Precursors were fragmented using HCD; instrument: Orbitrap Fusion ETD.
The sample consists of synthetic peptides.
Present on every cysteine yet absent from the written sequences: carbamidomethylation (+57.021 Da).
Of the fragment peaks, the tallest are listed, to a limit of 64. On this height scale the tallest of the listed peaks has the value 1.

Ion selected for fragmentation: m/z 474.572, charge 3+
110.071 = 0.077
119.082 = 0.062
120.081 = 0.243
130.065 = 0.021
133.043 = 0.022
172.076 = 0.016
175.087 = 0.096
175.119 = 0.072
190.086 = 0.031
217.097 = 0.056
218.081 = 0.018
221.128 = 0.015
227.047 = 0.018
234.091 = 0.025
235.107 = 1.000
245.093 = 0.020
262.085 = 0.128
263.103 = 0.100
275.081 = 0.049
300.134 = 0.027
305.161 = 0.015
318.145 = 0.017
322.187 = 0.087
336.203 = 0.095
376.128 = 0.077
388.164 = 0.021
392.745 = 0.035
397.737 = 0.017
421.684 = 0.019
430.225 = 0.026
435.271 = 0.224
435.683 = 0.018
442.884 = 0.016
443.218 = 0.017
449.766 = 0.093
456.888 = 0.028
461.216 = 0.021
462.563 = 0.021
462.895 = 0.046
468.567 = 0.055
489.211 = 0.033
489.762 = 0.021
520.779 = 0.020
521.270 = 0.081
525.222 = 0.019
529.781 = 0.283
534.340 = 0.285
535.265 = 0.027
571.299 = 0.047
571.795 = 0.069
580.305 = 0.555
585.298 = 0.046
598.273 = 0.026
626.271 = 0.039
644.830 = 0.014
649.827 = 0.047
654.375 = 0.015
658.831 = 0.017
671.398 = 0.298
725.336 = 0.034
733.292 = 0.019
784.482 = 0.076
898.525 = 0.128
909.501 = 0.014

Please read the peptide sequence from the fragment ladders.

From precursor m/z 474.572 and charge 3+, the neutral mass comes to 1420.694 Da.

y-ion series, C-terminus onward, starting at 19.018 (water plus a proton):
y1 175.119: +156.101 = R
y2 322.187: +147.068 = F
y3 435.271: +113.084 = L/I
y4 534.340: +99.069 = V
y5 671.398: +137.058 = H
y6 784.482: +113.084 = L/I
y7 898.525: +114.043 = N
MH+ - last y ion: 523.18 = a gap, left open

Result: {523.18}NLHVLFR, incomplete where a mass is shown. Mass does not tell L from I, so L stands for either.

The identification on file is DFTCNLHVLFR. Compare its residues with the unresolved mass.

- DFTC(+57.02): calculated 523.174, observed 523.18
The whole peptide comes to 1420.692 Da, against 1420.694 measured.

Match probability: 99%
Annotated peaks: a2 (235.11), y9++ (580.31), y5 (671.40), y4 (534.34), y8++ (529.78), Imm-F (120.08), y3 (435.27), y7 (898.53), int TC (262.09), b2 (263.10), y5++ (336.20), y7++ (449.77), y2 (322.19), y8-NH3++ (521.27), int TCN (376.13), Imm-H (110.07), y6 (784.48), y1 (175.12), y9-NH3++ (571.80), precursor-H2O+++ (468.57), int CN (275.08), y9-H2O++ (571.30), y6++ (392.75), int TCNL (489.21), int TC-CO (234.09), Imm-C(cam) (133.04), int CNL (388.16), b2-H2O (245.09), b6-H2O (733.29), int CNLH (525.22), b7-H2O++ (435.68), y2-NH3 (305.16), y5-NH3 (654.38), y10-H2O++ (644.83)